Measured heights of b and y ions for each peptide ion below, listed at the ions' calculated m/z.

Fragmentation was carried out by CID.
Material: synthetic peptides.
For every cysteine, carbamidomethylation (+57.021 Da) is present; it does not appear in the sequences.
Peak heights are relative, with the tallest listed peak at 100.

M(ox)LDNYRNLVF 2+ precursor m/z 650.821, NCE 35
261.13 = 2 <b2>
265.15 = 4 <y2>
376.15 = 1 <b3>
462.21 = 3 <b7^2+>
490.20 = 2 <b4>
492.28 = 1 <y4>
518.75 = 53 <b8^2+>
568.28 = 100 <b9^2+>
577.30 = 2 <y9^2+>
809.36 = 4 <b6>
811.45 = 3 <y6>
923.40 = 1 <b7>
925.49 = 1 <y7>
1036.49 = 13 <b8>
1040.52 = 2 <y8>
1135.56 = 4 <b9>

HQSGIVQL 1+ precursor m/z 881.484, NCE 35
260.16 = 2 <y2>
266.12 = 13 <b2>
353.16 = 4 <b3>
359.23 = 6 <y3>
410.18 = 4 <b4>
523.26 = 50 <b5>
616.37 = 16 <y6>
622.33 = 97 <b6>
744.43 = 22 <y7>
750.39 = 100 <b7>

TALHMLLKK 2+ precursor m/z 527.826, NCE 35
173.09 = 17 <b2>
251.19 = 17 <y4^2+>
275.21 = 14 <y2>
286.18 = 11 <b3>
316.71 = 3 <y5^2+>
385.24 = 39 <y6^2+>
388.29 = 14 <y3>
423.24 = 22 <b4>
441.78 = 100 <y7^2+>
454.77 = 14 <b8^2+>
477.30 = 28 <y8^2+>
501.38 = 33 <y4>
554.28 = 19 <b5>
632.42 = 50 <y5>
667.36 = 33 <b6>
769.48 = 61 <y6>
780.44 = 67 <b7>
882.56 = 17 <y7>
908.54 = 39 <b8>

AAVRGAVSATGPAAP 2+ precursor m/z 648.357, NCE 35
355.20 = 1 <y4>
398.25 = 3 <b4>
412.22 = 3 <y5>
513.27 = 5 <y6>
526.31 = 2 <b6>
555.31 = 10 <b13^2+>
577.32 = 6 <y13^2+>
584.30 = 2 <y7>
590.83 = 100 <b14^2+>
612.84 = 1 <y14^2+>
625.38 = 7 <b7>
671.34 = 3 <y8>
712.41 = 2 <b8>
770.40 = 1 <y9>
783.45 = 9 <b9>
884.49 = 6 <b10>
941.52 = 3 <b11>
1109.61 = 4 <b13>
1180.64 = 5 <b14>

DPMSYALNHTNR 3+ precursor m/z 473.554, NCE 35
175.12 = 1 <y1>
213.09 = 5 <b2>
264.14 = 1 <y4^2+>
321.16 = 3 <y5^2+>
344.13 = 7 <b3>
377.70 = 7 <y6^2+>
390.21 = 4 <y3>
413.22 = 19 <y7^2+>
431.16 = 7 <b4>
494.75 = 34 <y8^2+>
515.23 = 1 <b9^2+>
527.27 = 2 <y4>
538.27 = 100 <y9^2+>
603.79 = 80 <y10^2+>
641.31 = 3 <y5>
652.31 = 3 <y11^2+>
665.26 = 2 <b6>

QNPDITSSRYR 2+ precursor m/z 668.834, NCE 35
243.11 = 5 <b2>
338.18 = 5 <y2>
441.74 = 100 <y7^2+>
455.19 = 6 <b4>
494.28 = 2 <y3>
499.26 = 1 <y8^2+>
547.78 = 39 <y9^2+>
568.27 = 2 <b5>
581.32 = 6 <y4>
581.78 = 2 <b10^2+>
604.80 = 6 <y10^2+>
769.40 = 8 <y6>
882.48 = 23 <y7>
997.51 = 1 <y8>
999.49 = 1 <b9>
1094.56 = 8 <y9>
1162.55 = 5 <b10>

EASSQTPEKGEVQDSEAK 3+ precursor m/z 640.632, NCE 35
218.15 = 2 <y2>
339.16 = 5 <y6^2+>
388.69 = 7 <y7^2+>
434.22 = 3 <y4>
545.77 = 4 <y10^2+>
549.25 = 12 <y5>
572.76 = 1 <b11^2+>
604.26 = 6 <b6>
610.29 = 2 <y11^2+>
658.82 = 100 <y12^2+>
677.31 = 27 <y6>
709.34 = 63 <y13^2+>
773.37 = 11 <y14^2+>
776.38 = 15 <y7>
816.89 = 6 <y15^2+>
851.87 = 2 <b16^2+>
860.41 = 24 <y16^2+>
905.42 = 2 <y8>
962.44 = 4 <y9>